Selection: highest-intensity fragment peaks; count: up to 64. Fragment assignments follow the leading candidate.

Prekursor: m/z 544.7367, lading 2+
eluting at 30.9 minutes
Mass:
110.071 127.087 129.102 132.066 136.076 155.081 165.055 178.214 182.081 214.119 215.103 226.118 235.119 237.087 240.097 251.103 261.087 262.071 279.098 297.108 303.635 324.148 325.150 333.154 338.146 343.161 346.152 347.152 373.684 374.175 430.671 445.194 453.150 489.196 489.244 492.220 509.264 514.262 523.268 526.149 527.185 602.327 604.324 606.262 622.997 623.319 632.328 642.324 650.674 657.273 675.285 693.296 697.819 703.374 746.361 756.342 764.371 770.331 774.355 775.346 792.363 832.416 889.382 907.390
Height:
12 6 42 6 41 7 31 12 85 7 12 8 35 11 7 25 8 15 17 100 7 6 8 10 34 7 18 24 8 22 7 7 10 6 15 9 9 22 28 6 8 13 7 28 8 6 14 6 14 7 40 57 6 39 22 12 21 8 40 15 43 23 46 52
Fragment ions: 297.108 y2, 182.081 y1, 693.296 b6, 907.390 b8, 889.382 b8-H2O, 792.363 b7, 136.076 imm. Y, 774.355 b7-H2O, 675.285 b6-H2O, 235.119 b2, 338.146 b6-H2O++, 606.262 b5, 347.152 b6++, 764.371 a7, 346.152 b3-H2O, 279.098 y2-H2O, 110.071 imm. H, 215.103 internal VD, 492.220 b4, 303.635 b5++, 445.194 b8-H2O++
Suggested sequence: HPEQNSVDY
Estimated confidence: very high, 99%
Could also be: none
Mods: none
Chemical formula: C46H65N13O18
Monoisotopic mass: 1087.4571 Da
Precursor mass error: +1.6 ppm
Share of listed intensity explained: 57%
Backbone bonds with an ion: 6 of 8
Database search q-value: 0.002
Organism: Homo sapiens
Order not fixed by the main ion series: H1-P2, E3-Q4

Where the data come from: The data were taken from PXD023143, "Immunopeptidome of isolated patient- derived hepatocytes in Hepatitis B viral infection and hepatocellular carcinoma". The sample was sourced from Homo sapiens. Sample details: extract: HLA-I bound peptides (immunoprecipitation). The experiment did not involve protease digestion of the sample. Spectra were acquired by HCD fragmentation; the instrument was Orbitrap Fusion Lumos.